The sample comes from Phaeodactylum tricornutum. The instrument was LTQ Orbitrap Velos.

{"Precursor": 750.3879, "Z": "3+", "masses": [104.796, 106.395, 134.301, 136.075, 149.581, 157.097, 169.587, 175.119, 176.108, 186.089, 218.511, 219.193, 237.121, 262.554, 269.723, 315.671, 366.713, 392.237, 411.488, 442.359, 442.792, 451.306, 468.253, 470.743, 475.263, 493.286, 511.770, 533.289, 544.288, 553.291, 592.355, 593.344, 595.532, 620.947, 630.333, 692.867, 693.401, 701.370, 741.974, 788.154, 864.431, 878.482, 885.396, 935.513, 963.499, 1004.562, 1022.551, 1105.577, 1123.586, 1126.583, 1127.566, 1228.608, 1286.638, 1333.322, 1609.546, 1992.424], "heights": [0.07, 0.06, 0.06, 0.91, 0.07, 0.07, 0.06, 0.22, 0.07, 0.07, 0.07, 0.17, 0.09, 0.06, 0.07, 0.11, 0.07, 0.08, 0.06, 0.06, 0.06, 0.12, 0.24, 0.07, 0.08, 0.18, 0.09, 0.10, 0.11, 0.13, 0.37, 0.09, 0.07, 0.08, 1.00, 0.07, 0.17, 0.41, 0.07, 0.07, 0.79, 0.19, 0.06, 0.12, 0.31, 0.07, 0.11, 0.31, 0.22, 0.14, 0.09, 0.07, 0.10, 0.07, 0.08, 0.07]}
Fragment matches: 175.119 -> y1, 533.289 -> y5, 630.333 -> y6, 315.671 -> y6²⁺, 701.370 -> y7, 864.431 -> y8, 963.499 -> y9, 1126.583 -> y10, 392.237 -> b1, 493.286 -> b2, 592.355 -> b3, 693.401 -> b4, 878.482 -> b6, 935.513 -> b7, 1022.551 -> b8, 1123.586 -> b9, 1286.638 -> b10, 1105.577 -> b9-H2O, 186.089 -> internal GQ, 136.075 -> immonium Y
Proposed sequence: (+304.21)-STVTGQGSTYVYAPGPGFR (almost certain)
Formula: C94[13C]7H153N26[15N]O31
Theoretical neutral mass: 2248.1431 Da
Precursor error: -0.5 ppm
Matched intensity: 67%
Cleavages seen: 14 of 18
Precursor neutral mass: 2248.142 Da
Order taken from the database: G5-Q6, G15-F18